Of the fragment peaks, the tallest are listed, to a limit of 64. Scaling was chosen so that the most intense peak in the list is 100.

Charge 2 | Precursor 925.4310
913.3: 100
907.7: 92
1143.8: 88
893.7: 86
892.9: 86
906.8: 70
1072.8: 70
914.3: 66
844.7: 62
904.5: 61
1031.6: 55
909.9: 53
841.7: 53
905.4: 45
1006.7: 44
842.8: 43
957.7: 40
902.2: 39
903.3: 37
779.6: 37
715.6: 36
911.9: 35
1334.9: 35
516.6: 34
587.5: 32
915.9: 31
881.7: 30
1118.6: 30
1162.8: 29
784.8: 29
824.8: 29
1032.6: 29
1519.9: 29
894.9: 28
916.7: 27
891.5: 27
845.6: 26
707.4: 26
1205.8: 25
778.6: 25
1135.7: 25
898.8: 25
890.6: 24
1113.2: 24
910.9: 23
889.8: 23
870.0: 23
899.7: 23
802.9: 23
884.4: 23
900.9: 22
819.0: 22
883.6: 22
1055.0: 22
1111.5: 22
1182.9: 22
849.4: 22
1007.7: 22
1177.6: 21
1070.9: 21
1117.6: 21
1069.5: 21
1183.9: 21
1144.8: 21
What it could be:
1) DTDFDIADIEQAGQGVR: 0.99
Modified residues: none
Molecular formula: C77H120N22O31
Precursor mass error: -0.8 ppm
Cleavages seen: 8 of 16
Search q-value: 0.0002
Observed mass: 1848.847 Da
Order taken from the database: D1-I6, G13-Q14, G15-R17
Ion assignments: y5 516.6, y6 587.5, y7 715.6, y8 844.7, y9 957.7, y10 1072.8, y11 1143.8, b6 707.4, b7 778.6, b8 893.7, b9 1006.7, b10 1135.7, b12 1334.9, b14 1519.9, y8+i 845.6, b9+i 1007.7, y11+i 1144.8

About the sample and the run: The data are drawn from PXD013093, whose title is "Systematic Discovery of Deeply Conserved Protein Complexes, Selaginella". Sample from Selaginella moellendorffii. Sample conditions: run type: fraction series; material: green tissue; extract: native protein extract, size exclusion chromatography; fraction: SEC fraction 12. The enzyme used for digestion was trypsin. MS used: Orbitrap Fusion Lumos. Low-resolution MS/MS; allow 0.5 m/z on fragment masses.